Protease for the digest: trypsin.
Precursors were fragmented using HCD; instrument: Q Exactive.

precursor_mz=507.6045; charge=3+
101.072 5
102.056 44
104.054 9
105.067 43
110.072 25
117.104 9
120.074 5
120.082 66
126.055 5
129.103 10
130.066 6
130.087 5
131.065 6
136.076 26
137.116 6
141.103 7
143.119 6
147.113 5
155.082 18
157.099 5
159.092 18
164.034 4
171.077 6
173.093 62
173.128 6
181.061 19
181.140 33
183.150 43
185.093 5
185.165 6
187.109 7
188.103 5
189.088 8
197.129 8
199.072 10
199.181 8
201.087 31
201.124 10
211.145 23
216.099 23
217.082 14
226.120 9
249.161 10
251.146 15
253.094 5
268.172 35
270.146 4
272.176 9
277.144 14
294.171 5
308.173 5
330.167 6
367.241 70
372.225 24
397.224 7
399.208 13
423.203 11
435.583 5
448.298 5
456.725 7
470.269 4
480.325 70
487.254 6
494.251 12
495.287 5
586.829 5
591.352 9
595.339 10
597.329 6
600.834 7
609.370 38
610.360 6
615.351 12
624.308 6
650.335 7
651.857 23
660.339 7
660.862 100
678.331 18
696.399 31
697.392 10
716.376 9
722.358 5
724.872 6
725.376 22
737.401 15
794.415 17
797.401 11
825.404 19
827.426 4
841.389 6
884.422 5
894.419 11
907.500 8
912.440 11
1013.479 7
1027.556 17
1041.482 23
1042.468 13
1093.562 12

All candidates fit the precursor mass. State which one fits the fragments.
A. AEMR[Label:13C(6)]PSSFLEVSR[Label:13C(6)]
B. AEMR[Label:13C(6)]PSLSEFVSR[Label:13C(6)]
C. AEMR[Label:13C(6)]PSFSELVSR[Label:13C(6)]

C, i.e. AEMR[Label:13C(6)]PSFSELVSR[Label:13C(6)].

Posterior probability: 0.99
Interpreted peaks: 102.056 is imm E, 104.054 is imm M, 120.082 is imm F, 157.099 is internal PS-CO, 173.093 is a2, 181.140 is y1, 185.093 is internal PS, 187.109 is internal VS, 189.088 is internal SE-CO, 199.072 is internal SE-H2O, 201.087 is b2, 217.082 is internal SE, 251.146 is y2-NH3, 268.172 is y2, 294.171 is internal MR[Label:13C(6)], 330.167 is internal SEL, 367.241 is y3, 456.725 is b8^2, 480.325 is y4, 494.251 is b4, 586.829 is y10-NH3^2, 591.352 is y5-H2O, 595.339 is y10^2, 609.370 is y5, 651.857 is y11-H2O^2, 660.862 is y11^2, 678.331 is b6, 696.399 is y6, 716.376 is y12-H2O^2, 825.404 is b7, 894.419 is b8-H2O, 912.440 is b8, 1013.479 is a9, 1027.556 is y9, 1041.482 is b9